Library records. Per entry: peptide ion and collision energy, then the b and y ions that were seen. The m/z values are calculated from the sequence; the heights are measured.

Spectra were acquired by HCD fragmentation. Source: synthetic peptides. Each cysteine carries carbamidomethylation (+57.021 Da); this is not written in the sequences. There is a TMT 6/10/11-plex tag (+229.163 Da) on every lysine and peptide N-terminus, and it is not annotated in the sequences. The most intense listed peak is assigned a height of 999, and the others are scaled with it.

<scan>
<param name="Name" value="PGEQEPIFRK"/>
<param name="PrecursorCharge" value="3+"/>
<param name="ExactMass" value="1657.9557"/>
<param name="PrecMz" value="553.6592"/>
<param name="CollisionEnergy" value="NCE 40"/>
<mzs>266.692 340.226 376.276 384.244 445.295 509.816 513.287 573.845 638.367 641.346 642.351 666.877 679.445 770.388 792.529 867.441 889.582 980.525 1018.625 1127.593 1332.747</mzs>
<intensities>20 40 519 140 999 40 490 180 50 500 180 130 40 809 20 50 270 90 70 60 120</intensities>
<annotation>"y2++" "y3++" "y1" "b2" "y5++" "y6++" "b3" "y7++" "y8++" "b4" "b9++" "y9++" "y3" "b5" "y4" "b6" "y5" "b7" "y6" "b8" "y9"</annotation>
</scan>

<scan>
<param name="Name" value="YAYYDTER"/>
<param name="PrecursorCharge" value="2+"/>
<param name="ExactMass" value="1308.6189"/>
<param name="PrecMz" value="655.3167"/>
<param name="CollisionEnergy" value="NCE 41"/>
<mzs>175.119 304.162 393.234 405.209 464.271 520.236 627.334 683.299 790.397 846.363 905.424 917.400 1006.472</mzs>
<intensities>999 110 440 929 559 70 569 70 120 70 410 150 30</intensities>
<annotation>"y1" "y2" "b1" "y3" "b2" "y4" "b3" "y5" "b4" "y6" "b5" "y7" "b6"</annotation>
</scan>

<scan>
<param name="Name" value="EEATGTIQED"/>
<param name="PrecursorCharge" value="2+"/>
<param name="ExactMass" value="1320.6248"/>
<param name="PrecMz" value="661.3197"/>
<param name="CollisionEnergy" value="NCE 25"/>
<mzs>134.045 263.087 391.146 488.255 504.230 559.292 660.340 662.299 717.362 763.347 818.409 931.493 1059.552</mzs>
<intensities>150 270 440 40 60 150 170 20 120 40 859 999 609</intensities>
<annotation>"y1" "y2" "y3" "b2" "y4" "b3" "b4" "y6" "b5" "y7" "b6" "b7" "b8"</annotation>
</scan>

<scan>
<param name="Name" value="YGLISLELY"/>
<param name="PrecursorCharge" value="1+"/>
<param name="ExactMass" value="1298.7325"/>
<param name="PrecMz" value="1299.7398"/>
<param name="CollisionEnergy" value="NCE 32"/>
<mzs>393.234 450.255 563.339 676.423 763.455 876.539 1005.582 1118.666</mzs>
<intensities>190 280 949 749 739 340 999 290</intensities>
<annotation>"b1" "b2" "b3" "b4" "b5" "b6" "b7" "b8"</annotation>
</scan>

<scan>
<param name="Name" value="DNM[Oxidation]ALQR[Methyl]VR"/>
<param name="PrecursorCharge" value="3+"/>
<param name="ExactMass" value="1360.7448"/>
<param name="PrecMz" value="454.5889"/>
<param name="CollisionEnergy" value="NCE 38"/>
<mzs>175.119 222.656 274.187 286.685 343.227 345.197 378.746 444.304 459.240 509.285 544.790 594.324 606.275 677.313 685.447 790.397</mzs>
<intensities>759 30 230 50 80 360 340 30 999 50 50 20 210 180 40 20</intensities>
<annotation>"y1" "y3++" "y2" "y4++" "y5++" "b1" "y6++" "y3" "b2" "y8++" "b7++" "b8++" "b3" "b4" "y5" "b5"</annotation>
</scan>

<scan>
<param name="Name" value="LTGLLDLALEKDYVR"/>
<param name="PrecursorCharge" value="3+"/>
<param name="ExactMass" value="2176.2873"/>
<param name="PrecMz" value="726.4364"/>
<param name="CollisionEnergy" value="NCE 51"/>
<mzs>175.119 274.187 343.254 437.251 444.302 501.323 552.278 614.407 668.395 727.492 842.518 909.536 955.603 1026.640 1038.578 1151.662 1222.699 1335.783</mzs>
<intensities>999 120 559 779 320 829 80 569 10 110 500 40 50 30 10 20 20 20</intensities>
<annotation>"y1" "y2" "b1" "y3" "b2" "b3" "y4" "b4" "y9++" "b5" "b6" "y5" "b7" "b8" "y6" "y7" "y8" "y9"</annotation>
</scan>

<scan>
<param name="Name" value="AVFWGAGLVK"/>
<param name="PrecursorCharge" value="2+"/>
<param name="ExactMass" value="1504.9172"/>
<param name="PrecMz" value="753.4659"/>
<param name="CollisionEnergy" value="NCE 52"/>
<mzs>301.207 376.276 400.276 475.344 547.344 645.450 733.423 790.445</mzs>
<intensities>999 150 390 50 110 10 10 30</intensities>
<annotation>"b1" "y1" "b2" "y2" "b3" "y4" "b4" "b5"</annotation>
</scan>

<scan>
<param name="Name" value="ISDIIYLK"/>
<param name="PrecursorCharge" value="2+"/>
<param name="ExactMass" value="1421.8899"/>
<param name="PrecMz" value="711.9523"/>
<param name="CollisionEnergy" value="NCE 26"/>
<mzs>343.254 376.276 545.313 878.591 1080.650</mzs>
<intensities>500 999 999 999 999</intensities>
<annotation>"b1" "y1" "b3" "y5" "y7"</annotation>
</scan>